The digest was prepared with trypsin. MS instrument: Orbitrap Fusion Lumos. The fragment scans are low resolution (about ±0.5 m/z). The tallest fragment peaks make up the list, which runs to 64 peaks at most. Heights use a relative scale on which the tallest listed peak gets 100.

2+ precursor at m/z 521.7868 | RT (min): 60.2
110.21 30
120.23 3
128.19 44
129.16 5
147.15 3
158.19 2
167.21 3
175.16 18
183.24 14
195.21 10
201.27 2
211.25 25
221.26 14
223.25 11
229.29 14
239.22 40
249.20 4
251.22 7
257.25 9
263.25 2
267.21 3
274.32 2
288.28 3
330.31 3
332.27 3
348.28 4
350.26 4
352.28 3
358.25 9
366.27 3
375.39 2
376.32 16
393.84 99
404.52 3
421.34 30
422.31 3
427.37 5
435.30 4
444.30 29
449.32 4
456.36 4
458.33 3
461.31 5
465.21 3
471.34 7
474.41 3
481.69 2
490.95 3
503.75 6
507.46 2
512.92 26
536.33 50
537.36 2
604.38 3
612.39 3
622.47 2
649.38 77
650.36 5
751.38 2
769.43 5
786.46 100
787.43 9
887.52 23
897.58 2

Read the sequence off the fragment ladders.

The neutral mass calculated from the precursor m/z 521.7868 and charge 2+ is 1041.559 Da.

The y series is read from the C-terminus and starts from water plus a proton (19.018):
y1 175.16: +156.14 = R
y2 274.32: +99.16 = V
y3 421.34: +147.02 = F
y4 536.33: +114.99 = D
y5 649.38: +113.05 = L/I
y6 786.46: +137.08 = H
y7 887.52: +101.06 = T
Remaining mass between the last y ion and MH+: 155.05 = a gap (residues unknown)

We read the b series from the N-terminus, starting from a proton (1.007):
b? 507.46: +506.45 = a gap (residues unknown)
b? 622.47: +115.01 = D
Gap from the last b ion to MH+ - H2O: 402.09 = a gap (residues unknown)

From these steps alone: {155.05}THLDFVR. L stands for leucine or isoleucine, which have the same mass.

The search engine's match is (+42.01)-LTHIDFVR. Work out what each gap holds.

155.05 Da is (+42.01)-L, whose residues add up to 155.095.
Peptide mass: 1041.561 Da (calculated).

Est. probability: 0.85
Fragment ions:
786.46: y(6)
393.84: y(6)^2
649.38: y(5)
536.33: y(4)
128.19: a(1)
239.22: b(2)-18
421.34: y(3)
110.21: imm(H)
444.30: y(7)^2
512.92: p-18^2
887.52: y(7)
175.16: y(1)
376.32: b(3)-18
229.29: a(2)
787.43: y(6) 13C
257.25: b(2) or y(2)-17
650.36: y(5) 13C
366.27: a(3)
120.23: imm(F)
604.38: b(5)-18
422.31: y(3) 13C
158.19: y(1)-17
622.47: b(5)
751.38: b(6)-18
537.36: y(4) 13C
507.46: b(4)
274.32: y(2)